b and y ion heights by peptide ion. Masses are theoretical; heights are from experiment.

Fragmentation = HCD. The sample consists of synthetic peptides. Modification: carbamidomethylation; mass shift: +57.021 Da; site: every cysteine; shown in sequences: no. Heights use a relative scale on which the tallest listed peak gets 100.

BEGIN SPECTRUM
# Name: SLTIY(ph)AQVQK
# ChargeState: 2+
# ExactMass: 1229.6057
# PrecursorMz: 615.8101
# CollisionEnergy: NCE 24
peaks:
147.113,6 <y1>;
201.123,22 <b2>;
275.171,4 <y2>;
302.171,17 <b3>;
374.240,4 <y3>;
415.255,2 <b4>;
465.228,11 <y7(2+)>;
502.298,3 <y4>;
515.752,100 <y8(2+)>;
572.294,3 <y9(2+)>;
573.336,12 <y5>;
658.285,2 <b5>;
816.365,56 <y6>;
857.380,1 <b7>;
929.449,27 <y7>;
956.449,1 <b8>;
1030.497,43 <y8>;
1084.507,2 <b9>
END SPECTRUM

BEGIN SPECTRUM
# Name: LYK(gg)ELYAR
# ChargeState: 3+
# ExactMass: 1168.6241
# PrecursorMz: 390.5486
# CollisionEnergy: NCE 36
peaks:
175.119,68 <y1>;
205.113,1 <y3(2+)>;
246.156,56 <y2>;
277.155,10 <b2>;
409.219,100 <y3>;
519.293,7 <b3>;
522.303,64 <y4>;
648.335,2 <b4>;
651.346,74 <y5>;
761.419,2 <b5>;
893.484,6 <y6>
END SPECTRUM

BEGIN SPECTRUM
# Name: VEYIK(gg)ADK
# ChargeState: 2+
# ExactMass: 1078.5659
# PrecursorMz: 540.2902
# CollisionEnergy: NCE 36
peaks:
147.113,11 <y1>;
229.118,84 <b2>;
262.140,17 <y2>;
333.177,35 <y3>;
344.703,2 <y5(2+)>;
392.182,12 <b3>;
426.235,3 <y6(2+)>;
575.315,100 <y4>;
688.399,42 <y5>;
747.404,1 <b5>;
851.462,79 <y6>;
980.505,26 <y7>
END SPECTRUM

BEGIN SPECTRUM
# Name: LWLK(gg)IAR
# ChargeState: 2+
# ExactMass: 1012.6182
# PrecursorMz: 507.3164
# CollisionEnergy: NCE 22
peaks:
175.119,14 <y1>;
246.156,10 <y2>;
300.171,59 <b2>;
357.735,15 <y5(2+)>;
359.240,12 <y3>;
413.255,7 <b3>;
450.774,27 <y6(2+)>;
601.378,33 <y4>;
655.393,8 <b4>;
714.462,100 <y5>;
768.477,8 <b5>;
839.514,8 <b6>;
900.541,7 <y6>
END SPECTRUM

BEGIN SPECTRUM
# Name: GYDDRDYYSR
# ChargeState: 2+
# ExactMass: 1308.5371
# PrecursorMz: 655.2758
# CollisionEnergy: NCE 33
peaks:
175.119,20 <y1>;
221.092,6 <b2>;
262.151,6 <y2>;
336.119,3 <b3>;
425.214,6 <y3>;
430.206,47 <y6(2+)>;
487.720,100 <y7(2+)>;
545.233,7 <y8(2+)>;
588.278,30 <y4>;
607.247,4 <b5>;
626.765,1 <y9(2+)>;
703.305,11 <y5>;
722.274,22 <b6>;
885.337,7 <b7>;
1048.401,7 <b8>;
1135.433,5 <b9>
END SPECTRUM

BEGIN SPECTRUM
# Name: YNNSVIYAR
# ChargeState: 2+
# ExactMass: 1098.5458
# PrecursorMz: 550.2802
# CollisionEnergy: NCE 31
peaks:
175.119,26 <y1>;
246.156,14 <y2>;
278.114,58 <b2>;
392.156,10 <b3>;
409.219,50 <y3>;
411.727,1 <y7(2+)>;
479.188,7 <b4>;
522.303,100 <y4>;
621.372,55 <y5>;
708.404,58 <y6>;
822.447,94 <y7>;
936.490,27 <y8>
END SPECTRUM

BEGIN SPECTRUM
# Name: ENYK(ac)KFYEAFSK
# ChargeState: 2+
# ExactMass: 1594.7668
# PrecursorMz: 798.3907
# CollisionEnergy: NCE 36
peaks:
147.113,46 <y1>;
234.145,100 <y2>;
244.093,55 <b2>;
381.213,45 <y3>;
407.156,14 <b3>;
452.250,44 <y4>;
510.263,4 <y8(2+)>;
577.262,7 <b4>;
581.293,24 <y5>;
595.316,11 <y9(2+)>;
676.848,7 <y10(2+)>;
705.357,3 <b5>;
733.869,1 <y11(2+)>;
744.356,33 <y6>;
852.425,10 <b6>;
891.425,45 <y7>;
1015.488,4 <b7>;
1019.520,41 <y8>;
1144.531,1 <b8>;
1189.625,13 <y9>;
1215.568,3 <b9>;
1352.688,5 <y10>
END SPECTRUM

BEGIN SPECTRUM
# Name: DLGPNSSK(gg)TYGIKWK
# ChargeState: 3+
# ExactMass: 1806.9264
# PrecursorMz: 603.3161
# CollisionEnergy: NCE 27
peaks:
147.113,2 <y1>;
229.118,16 <b2>;
286.140,5 <b3>;
333.192,6 <y2>;
397.732,1 <y6(2+)>;
461.287,4 <y3>;
569.324,2 <y8(2+)>;
612.840,2 <y9(2+)>;
631.393,6 <y5>;
656.356,8 <y10(2+)>;
713.378,8 <y11(2+)>;
761.904,30 <y12(2+)>;
790.415,100 <y13(2+)>;
794.456,4 <y6>;
895.504,3 <y7>;
1224.674,1 <y9>;
1311.706,1 <y10>
END SPECTRUM

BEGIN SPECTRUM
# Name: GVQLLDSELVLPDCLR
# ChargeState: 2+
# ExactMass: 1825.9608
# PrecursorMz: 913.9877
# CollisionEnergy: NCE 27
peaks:
157.097,4 <b2>;
175.119,2 <y1>;
285.156,26 <b3>;
398.240,20 <b4>;
448.234,7 <y3>;
511.324,12 <b5>;
563.261,2 <y4>;
626.351,5 <b6>;
660.313,100 <y5>;
713.383,4 <b7>;
773.397,67 <y6>;
842.425,9 <b8>;
872.466,33 <y7>;
955.509,14 <b9>;
985.550,26 <y8>;
1054.578,17 <b10>;
1114.593,10 <y9>;
1167.662,8 <b11>;
1201.625,18 <y10>;
1316.651,37 <y11>;
1429.736,17 <y12>;
1542.820,7 <y13>
END SPECTRUM

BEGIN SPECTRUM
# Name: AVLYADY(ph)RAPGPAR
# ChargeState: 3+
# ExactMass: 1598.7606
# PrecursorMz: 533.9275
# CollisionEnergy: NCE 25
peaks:
171.113,18 <b2>;
284.197,9 <b3>;
447.260,1 <b4>;
484.229,20 <y8(2+)>;
497.283,4 <y5>;
541.743,12 <y9(2+)>;
577.261,56 <y10(2+)>;
658.793,88 <y11(2+)>;
715.335,100 <y12(2+)>;
764.869,2 <y13(2+)>
END SPECTRUM

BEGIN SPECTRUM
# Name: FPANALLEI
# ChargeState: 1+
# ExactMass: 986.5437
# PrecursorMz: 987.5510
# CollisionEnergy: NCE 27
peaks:
245.128,9 <b2>;
316.166,8 <b3>;
374.229,5 <y3>;
430.208,28 <b4>;
501.246,64 <b5>;
614.330,100 <b6>;
727.414,69 <b7>;
840.483,8 <y8>;
856.456,66 <b8>
END SPECTRUM

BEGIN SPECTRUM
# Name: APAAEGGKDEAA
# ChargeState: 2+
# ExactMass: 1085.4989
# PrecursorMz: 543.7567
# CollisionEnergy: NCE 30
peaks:
161.092,11 <y2>;
169.097,47 <b2>;
240.134,36 <b3>;
311.171,19 <b4>;
440.214,23 <b5>;
463.714,17 <b10(2+)>;
499.233,21 <b11(2+)>;
508.238,100 <y11(2+)>;
590.278,5 <y6>;
647.299,39 <y7>;
776.342,27 <y8>;
797.379,4 <b9>;
847.379,35 <y9>;
918.416,42 <y10>;
926.421,6 <b10>
END SPECTRUM

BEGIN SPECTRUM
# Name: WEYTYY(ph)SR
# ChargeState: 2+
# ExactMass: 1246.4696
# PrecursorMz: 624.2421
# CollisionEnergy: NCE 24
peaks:
175.119,2 <y1>;
262.151,3 <y2>;
316.129,55 <b2>;
385.149,1 <y5(2+)>;
466.681,5 <y6(2+)>;
479.193,8 <b3>;
505.181,12 <y3>;
580.240,3 <b4>;
668.244,24 <y4>;
769.292,50 <y5>;
932.355,100 <y6>;
1061.398,14 <y7>
END SPECTRUM

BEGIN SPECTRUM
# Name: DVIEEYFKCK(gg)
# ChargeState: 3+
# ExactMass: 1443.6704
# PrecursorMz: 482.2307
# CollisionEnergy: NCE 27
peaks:
215.103,93 <b2>;
261.156,22 <y1>;
328.187,13 <b3>;
348.679,8 <y4(2+)>;
421.186,39 <y2>;
430.210,24 <y5(2+)>;
494.731,11 <y6(2+)>;
549.281,64 <y3>;
615.795,47 <y8(2+)>;
696.350,91 <y4>;
859.413,61 <y5>;
988.456,100 <y6>;
1117.498,25 <y7>
END SPECTRUM